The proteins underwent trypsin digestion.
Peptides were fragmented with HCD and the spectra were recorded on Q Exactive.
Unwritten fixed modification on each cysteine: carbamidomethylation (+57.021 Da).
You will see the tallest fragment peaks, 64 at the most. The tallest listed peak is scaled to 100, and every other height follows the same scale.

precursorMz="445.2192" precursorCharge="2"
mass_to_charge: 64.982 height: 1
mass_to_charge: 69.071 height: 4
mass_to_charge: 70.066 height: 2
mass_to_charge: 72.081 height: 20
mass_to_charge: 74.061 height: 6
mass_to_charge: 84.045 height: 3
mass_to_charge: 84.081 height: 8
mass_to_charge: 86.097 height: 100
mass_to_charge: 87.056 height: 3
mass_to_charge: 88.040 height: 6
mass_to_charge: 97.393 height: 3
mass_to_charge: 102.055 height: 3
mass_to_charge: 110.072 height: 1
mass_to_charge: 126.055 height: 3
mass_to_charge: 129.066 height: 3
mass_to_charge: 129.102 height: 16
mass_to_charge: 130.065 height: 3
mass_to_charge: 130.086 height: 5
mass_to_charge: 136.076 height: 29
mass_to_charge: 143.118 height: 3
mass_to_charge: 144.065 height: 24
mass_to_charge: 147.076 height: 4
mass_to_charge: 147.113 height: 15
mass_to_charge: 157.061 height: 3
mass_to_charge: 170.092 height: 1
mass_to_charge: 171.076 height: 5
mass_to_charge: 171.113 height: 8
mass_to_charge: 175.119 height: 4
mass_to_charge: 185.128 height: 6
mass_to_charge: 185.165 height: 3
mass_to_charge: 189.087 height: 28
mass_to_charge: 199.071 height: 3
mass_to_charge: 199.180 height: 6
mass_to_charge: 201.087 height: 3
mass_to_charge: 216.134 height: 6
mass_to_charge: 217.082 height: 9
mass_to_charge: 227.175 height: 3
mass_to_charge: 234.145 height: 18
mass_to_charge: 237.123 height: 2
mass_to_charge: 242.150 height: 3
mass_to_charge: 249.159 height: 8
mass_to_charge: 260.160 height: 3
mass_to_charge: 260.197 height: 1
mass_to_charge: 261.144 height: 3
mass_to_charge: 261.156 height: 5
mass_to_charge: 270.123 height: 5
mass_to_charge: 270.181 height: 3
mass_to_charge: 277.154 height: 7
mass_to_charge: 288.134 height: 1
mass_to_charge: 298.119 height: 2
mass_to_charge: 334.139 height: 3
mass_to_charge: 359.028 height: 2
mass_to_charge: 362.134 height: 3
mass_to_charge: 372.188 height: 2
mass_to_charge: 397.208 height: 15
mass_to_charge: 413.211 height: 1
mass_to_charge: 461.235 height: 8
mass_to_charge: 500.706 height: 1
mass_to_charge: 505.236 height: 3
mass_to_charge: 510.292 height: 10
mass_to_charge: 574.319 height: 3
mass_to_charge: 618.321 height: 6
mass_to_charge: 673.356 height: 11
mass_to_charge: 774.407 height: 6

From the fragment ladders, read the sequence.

Precursor m/z 445.2192 at 2+ works out to 888.424 Da neutral mass.

In the y series, reading runs from the C-terminus and begins at water plus a proton (19.018):
y1 147.113: +128.095 = K
y2 234.145: +87.032 = S
y3 397.208: +163.063 = Y
y4 510.292: +113.084 = L/I
y5 673.356: +163.064 = Y
y6 774.407: +101.051 = T
The whole peptide (MH+) lies 115.02 above the last y ion, matching D

Peptide: DTYLYSK | calculated mass: 888.423 Da. These steps cannot tell L from I.

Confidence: confident, 99%
Marked peaks: 74.061 (imm T), 84.081 (imm K-NH3), 86.097 (imm L/I), 88.040 (a1), 129.102 (y1-H2O), 130.086 (y1-NH3), 136.076 (imm Y), 147.113 (y1), 189.087 (a2), 199.071 (b2-H2O), 216.134 (y2-H2O), 217.082 (b2), 234.145 (y2), 249.159 (YL-CO internal), 277.154 (YL internal), 362.134 (b3-H2O), 397.208 (y3), 510.292 (y4), 673.356 (y5), 774.407 (y6)